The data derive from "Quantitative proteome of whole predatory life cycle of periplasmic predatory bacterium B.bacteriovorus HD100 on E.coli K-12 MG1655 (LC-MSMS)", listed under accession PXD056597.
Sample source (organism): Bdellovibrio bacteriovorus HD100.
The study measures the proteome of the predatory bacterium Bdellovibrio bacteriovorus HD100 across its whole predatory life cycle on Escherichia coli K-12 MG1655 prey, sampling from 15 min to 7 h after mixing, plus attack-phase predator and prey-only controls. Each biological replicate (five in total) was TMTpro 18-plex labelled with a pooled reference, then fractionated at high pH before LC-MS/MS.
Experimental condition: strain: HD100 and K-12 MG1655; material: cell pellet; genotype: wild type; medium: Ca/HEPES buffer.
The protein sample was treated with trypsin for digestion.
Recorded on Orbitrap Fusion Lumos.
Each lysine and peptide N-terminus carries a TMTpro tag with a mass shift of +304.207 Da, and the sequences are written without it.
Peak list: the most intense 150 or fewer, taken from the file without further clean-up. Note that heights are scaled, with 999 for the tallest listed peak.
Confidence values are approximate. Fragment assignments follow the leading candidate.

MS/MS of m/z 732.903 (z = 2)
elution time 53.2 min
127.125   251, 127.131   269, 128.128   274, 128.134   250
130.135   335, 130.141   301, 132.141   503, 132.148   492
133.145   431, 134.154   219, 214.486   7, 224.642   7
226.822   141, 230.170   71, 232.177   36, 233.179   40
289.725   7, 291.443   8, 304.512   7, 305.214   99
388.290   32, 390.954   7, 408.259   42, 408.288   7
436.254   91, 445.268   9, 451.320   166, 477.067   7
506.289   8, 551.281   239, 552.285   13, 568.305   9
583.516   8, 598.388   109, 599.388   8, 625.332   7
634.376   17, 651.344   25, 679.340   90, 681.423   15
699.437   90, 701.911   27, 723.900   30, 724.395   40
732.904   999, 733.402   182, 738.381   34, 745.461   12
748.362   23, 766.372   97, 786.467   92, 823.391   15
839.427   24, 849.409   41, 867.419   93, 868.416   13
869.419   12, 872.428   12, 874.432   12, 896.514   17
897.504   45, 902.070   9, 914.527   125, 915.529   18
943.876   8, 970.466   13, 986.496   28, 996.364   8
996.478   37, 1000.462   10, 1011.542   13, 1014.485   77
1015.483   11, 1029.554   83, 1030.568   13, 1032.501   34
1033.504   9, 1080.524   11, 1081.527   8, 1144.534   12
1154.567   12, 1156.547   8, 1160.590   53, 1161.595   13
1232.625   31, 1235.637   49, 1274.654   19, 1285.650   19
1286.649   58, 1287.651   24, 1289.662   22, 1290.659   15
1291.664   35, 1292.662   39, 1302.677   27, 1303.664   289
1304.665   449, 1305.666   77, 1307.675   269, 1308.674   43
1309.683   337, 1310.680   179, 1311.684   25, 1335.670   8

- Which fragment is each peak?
  y1 (451.32), y2 (598.39), y3 (699.44), y4 (786.47), y5 (914.53), y6 (1029.55), b1 (436.25), b2 (551.28), b3 (679.34), b4 (766.37), b5 (867.42), b6 (1014.49), y3-18 (681.42), y5-18 (896.51), y5-17 (897.50), y6-18 (1011.54), b4-18 (748.36), b5-18 (849.41), b6-18 (996.48), a1 (408.26), a3 (651.34), a4 (738.38), a5 (839.43), a6 (986.50), precursor-18^2 (723.90), precursor-17^2 (724.40), precursor^2 (732.90), tag ion (305.21), reporter ion (127.13), reporter ion (127.13), reporter ion (128.13), reporter ion (128.13), reporter ion (130.14), reporter ion (130.14), reporter ion (132.14), reporter ion (132.15), reporter ion (133.15), reporter ion (134.15), b2 iso1 (552.29), y2 iso1 (599.39), precursor^2 iso1 (733.40), b5 iso1 (868.42), b5 iso2 (869.42), y5 iso1 (915.53), b6 iso1 (1015.48)

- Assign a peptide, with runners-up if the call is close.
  {"MDQSTFK": 0.99}

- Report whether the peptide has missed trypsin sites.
  Missed sites: 0.

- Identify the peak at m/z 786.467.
  You are looking at y4 at m/z 786.467, which corresponds to the last 4 residues (STFK), charge 1+.

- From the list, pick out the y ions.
  y1, y2, y3, y4, y5 and y6.